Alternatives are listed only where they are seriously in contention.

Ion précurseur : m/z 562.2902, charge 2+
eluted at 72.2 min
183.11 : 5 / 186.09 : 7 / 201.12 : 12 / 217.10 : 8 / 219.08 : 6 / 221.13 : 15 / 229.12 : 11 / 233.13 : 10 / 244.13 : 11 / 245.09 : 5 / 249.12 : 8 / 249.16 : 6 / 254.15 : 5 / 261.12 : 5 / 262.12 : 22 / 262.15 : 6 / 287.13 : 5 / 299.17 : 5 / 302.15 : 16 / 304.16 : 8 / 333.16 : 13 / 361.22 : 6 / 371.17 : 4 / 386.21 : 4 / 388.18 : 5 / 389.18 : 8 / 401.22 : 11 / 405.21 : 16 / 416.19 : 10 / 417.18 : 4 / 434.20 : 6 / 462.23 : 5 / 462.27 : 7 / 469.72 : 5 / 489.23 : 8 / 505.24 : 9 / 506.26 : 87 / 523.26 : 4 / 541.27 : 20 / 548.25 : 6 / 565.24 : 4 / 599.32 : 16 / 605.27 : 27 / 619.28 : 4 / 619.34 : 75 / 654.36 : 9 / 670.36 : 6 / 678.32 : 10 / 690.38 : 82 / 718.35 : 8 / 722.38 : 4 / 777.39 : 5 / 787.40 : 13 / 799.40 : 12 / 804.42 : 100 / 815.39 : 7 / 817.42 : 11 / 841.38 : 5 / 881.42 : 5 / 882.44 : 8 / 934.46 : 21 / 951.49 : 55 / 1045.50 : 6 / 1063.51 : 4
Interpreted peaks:
y2 +ER: 304.16
y3 +T: 405.21
y4 +T: 506.26
y5 +I: 619.34
y6 +A: 690.38
y7 +N: 804.42
y8 +F: 951.49
b4: 434.20
b5 +A: 505.24
y2-NH3: 287.13
y3-NH3: 388.18
y4-NH3: 489.23
y7-NH3: 787.40
y8-NH3: 934.46
b3-H2O: 302.15
b4-H2O: 416.19
b4-NH3: 417.18
int(NA): 186.09
int(TF-CO): 221.13
int(TF): 249.12
int(FN): 262.12
int(NAI): 299.17
int(FNA): 333.16
Suggested sequence: ATFNAITTER
Confidence: secure
Modifications: none | Elemental formula: C48H78N14O17 | Calculated monoisotopic mass: 1122.5669 Da | Mass error: -1.0 ppm | Matched intensity: 64% | Bonds covered: 7 of 9 | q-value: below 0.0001 | Protein match: magnesium chelatase (CT1955, H2VFJ5)
Probable co-eluting peptide: SGVYLGPEM[Oxidation]R, 2+, precursor 562.77. Ions: b3 244.13, y4 548.25, y5 605.27, y6 718.35, y7 881.42

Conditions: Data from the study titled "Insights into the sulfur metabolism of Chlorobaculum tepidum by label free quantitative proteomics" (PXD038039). Origin (species): Chlorobaculum tepidum TLS. The sample: material: whole cell lysate; time: 20 hours post incubation. Protein digestion was performed with trypsin. Fragmentation | HCD.